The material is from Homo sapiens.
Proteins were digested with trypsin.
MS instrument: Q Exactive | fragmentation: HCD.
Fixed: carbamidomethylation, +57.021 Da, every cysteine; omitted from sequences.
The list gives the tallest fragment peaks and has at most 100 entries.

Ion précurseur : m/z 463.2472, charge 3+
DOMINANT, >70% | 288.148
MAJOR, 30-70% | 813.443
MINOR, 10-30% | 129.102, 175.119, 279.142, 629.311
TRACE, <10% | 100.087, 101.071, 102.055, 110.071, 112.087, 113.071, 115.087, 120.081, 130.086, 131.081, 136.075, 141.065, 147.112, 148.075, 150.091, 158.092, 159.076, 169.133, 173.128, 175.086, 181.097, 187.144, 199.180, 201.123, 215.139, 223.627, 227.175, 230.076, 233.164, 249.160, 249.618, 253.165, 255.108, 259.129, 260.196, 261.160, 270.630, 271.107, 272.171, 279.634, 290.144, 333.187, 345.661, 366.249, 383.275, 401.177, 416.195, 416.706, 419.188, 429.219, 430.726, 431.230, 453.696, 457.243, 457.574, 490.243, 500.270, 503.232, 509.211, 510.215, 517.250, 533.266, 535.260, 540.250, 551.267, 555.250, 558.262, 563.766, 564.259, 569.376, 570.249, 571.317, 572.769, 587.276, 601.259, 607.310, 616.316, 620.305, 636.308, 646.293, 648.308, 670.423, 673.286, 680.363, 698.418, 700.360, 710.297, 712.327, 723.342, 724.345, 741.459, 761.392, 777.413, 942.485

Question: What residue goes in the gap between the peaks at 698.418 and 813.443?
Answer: Here the gap is 115.025, a match for aspartate (D) with its residue mass of 115.027.

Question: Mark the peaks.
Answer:
102.055 imm(E)
112.087 imm(R-17)
158.092 y1-17
175.119 y1
199.180 a2
223.627 y3^2
227.175 b2
233.164 b4-17^2
279.142 y4-18^2
279.634 y4-17^2
288.148 y4^2
290.144 y2
345.661 y5^2
366.249 b3-17
383.275 b3
401.177 y6-18^2
429.219 y3-17
453.696 y7^2
457.243 precursor-18^3
457.574 precursor-17^3
503.232 y8^2
558.262 y4-17
569.376 b5
572.769 y9-17^2
607.310 b10^2
629.311 y10-17^2
670.423 a6
673.286 y5-17
698.418 b6
813.443 b7
942.485 b8

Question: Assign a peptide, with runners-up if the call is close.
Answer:
1. LLRVSEDERDR (99%)